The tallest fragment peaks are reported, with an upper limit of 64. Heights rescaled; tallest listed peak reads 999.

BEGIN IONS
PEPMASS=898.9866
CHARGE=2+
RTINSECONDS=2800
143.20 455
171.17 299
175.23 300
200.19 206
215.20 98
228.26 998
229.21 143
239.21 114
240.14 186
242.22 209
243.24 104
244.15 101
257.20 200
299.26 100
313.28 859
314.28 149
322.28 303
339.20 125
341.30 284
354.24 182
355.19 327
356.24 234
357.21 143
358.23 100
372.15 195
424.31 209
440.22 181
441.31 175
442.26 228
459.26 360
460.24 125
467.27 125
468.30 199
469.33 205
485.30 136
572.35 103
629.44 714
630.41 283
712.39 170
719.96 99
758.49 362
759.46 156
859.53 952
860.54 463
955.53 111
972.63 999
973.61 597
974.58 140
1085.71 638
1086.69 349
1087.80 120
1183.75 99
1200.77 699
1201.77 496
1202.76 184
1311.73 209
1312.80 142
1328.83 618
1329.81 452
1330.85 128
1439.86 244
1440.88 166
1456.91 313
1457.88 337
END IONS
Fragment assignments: 143.20 = a2, 171.17 = b2, 175.23 = y1, 200.19 = a3, 228.26 = b3, 313.28 = a4, 322.28 = y2, 341.30 = b4, 442.26 = y3-NH3, 459.26 = y3, 460.24 = y3 isotope, 469.33 = b5, 572.35 = y4, 629.44 = y5, 630.41 = y5 isotope, 712.39 = b7, 758.49 = y6, 759.46 = y6 isotope, 859.53 = y7, 860.54 = y7 isotope, 972.63 = y8, 973.61 = y8 isotope, 1085.71 = y9, 1086.69 = y9 isotope, 1183.75 = y10-NH3, 1200.77 = y10, 1201.77 = y10 isotope, 1311.73 = y11-NH3, 1312.80 = y11-NH3 isotope, 1328.83 = y11, 1329.81 = y11 isotope, 1439.86 = y12-NH3, 1440.88 = y12-NH3 isotope, 1456.91 = y12, 1457.88 = b14-H2O
Best candidate: LGGIQQDILTEGLHFR
Confidence: firm
Chemical formula: C80H129N23O24 | Monoisotopic mass: 1795.9581 Da | Matched intensity: 76% | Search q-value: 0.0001 | Measured neutral mass: 1795.959 Da

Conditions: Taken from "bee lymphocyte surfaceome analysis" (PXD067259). Sample origin: Apis mellifera. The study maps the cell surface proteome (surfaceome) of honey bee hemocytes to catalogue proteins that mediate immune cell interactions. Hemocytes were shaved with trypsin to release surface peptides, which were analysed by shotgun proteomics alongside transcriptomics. Proteins were subjected to digestion with trypsin. The fragmentation method was HCD, and the measurements were made on Orbitrap Exploris 240. Fragment tolerance: 0.5 m/z.